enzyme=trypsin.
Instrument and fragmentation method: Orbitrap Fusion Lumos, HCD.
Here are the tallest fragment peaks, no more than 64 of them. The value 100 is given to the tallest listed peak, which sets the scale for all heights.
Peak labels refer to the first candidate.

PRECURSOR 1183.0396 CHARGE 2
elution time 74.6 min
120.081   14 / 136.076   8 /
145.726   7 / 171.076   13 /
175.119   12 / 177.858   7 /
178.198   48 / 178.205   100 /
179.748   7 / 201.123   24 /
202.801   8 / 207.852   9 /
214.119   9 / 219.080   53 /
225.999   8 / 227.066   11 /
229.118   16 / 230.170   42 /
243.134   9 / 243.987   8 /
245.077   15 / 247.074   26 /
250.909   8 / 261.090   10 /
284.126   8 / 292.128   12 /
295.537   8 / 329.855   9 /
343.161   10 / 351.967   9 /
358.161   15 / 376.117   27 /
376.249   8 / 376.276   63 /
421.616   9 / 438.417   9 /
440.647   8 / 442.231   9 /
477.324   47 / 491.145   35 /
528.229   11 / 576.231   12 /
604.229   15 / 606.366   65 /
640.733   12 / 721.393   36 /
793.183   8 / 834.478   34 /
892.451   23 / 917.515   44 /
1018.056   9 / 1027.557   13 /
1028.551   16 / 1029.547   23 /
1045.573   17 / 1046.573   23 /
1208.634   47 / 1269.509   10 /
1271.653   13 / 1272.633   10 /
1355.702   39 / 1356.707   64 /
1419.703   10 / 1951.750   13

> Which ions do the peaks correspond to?
y1 +K[+229.1629] 376.276, y2 +T 477.324, y3 +E 606.366, y4 +D 721.393, y5 +I 834.478, y8 +YQM[+15.9949] 1272.633, y9 +F 1419.703, b2 +DM 247.074, b3 +E 376.117, b4 +D 491.145, b5 +L 604.229, y6-CH4SO 917.515, y7-CH4SO 1045.573, y8-CH4SO 1208.634, y9-CH4SO 1355.702, a2 219.080, a5 576.231, internal ENV 343.161, internal EDL 358.161, imm F 120.081, imm Y 136.076, tag ion 230.170

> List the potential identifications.
1. DMEDLENVFYQM[+15.9949]IDETK[+229.1629] (almost certain)